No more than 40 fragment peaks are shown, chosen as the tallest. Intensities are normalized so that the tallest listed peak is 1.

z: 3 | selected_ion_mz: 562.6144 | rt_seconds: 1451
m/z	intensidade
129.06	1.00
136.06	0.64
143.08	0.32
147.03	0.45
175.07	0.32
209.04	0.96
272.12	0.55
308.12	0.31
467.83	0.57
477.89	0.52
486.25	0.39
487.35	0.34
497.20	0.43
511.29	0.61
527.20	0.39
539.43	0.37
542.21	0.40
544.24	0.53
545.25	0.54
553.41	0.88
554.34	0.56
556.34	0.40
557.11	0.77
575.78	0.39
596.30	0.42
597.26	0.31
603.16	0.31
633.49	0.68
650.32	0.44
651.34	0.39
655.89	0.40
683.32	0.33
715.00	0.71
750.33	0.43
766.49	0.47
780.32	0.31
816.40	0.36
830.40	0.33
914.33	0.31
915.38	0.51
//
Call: QEYDESGPAIVH[Carbamidomethyl]RK [moderate]
Measured neutral mass: 1684.821 Da
Fragment matches: y1-18 (129.06) | imm. Y (136.06) | y1 (147.03) | y8^2 (467.83) | y3 (497.20) | y9^2 (511.29) | y10^2 (575.78) | y4 (596.30) | y11^2 (633.49) | y12^2 (715.00) | y6 (780.32)

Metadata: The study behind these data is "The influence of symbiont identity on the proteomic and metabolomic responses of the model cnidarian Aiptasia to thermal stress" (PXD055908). This sample is of Exaiptasia diaphana origin. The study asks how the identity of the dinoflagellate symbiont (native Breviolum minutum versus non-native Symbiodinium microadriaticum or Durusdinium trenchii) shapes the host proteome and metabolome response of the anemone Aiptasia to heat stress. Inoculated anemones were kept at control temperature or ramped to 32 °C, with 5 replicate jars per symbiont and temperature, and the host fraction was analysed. The proteins had been digested by trypsin. Spectra were acquired by HCD fragmentation; the instrument was Orbitrap Fusion Lumos. The fragment scans are low resolution (about ±0.5 m/z).